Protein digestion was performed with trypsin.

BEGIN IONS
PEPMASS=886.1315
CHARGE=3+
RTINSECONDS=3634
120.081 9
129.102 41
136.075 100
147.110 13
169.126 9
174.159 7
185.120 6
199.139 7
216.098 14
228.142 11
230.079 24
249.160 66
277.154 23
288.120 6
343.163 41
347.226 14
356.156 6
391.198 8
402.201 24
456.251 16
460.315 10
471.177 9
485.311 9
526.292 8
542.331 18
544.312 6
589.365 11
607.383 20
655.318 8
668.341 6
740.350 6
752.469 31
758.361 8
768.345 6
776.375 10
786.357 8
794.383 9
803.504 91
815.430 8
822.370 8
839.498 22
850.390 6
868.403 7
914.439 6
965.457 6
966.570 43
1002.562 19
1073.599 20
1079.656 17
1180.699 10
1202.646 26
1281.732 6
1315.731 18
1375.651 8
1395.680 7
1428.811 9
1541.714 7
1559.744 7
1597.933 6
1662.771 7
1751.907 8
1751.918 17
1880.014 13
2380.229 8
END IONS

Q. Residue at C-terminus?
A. Lysine, i.e. K.

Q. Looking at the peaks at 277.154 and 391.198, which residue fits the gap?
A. It works out to 114.044, which fits asparagine (N) (residue mass 114.043).

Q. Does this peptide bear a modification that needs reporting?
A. No, nothing to report.

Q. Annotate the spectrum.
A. 147.11: y1 +K; 347.23: y3 +SL; 460.32: y4 +L; 607.38: y5 +F; 803.50: y7 +PV; 966.57: y8 +Y; 1079.66: y9 +L; 1180.70: y10 +T; 1281.73: y11 +T; 1751.91: y15; 1880.01: y16 +K; 2380.23: y21; 277.15: b2 +YL; 391.20: b3 +N; 1375.65: b12; 129.10: y1-H2O; 589.37: y5-H2O; 1559.74: b14-H2O; 249.16: a2; 216.10: internal NT; 288.12: internal TAD; 471.18: internal PEED; 544.31: internal PVFLS; 120.08: F immonium; 136.08: Y immonium

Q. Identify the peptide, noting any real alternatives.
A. YLNTADVKPEEDTTLYPVFLSLK
Match confidence: firm
Likely co-fragmented peptide: NDILLEAYSPLGPLQK, 2+, precursor 885.98. Ions: 230.08: b2; 343.16: b3; 485.31: y4; 542.33: y5; 752.47: y7; 839.50: y8; 1002.56: y9; 1073.60: y10; 1202.65: y11; 1315.73: y12; 1428.81: y13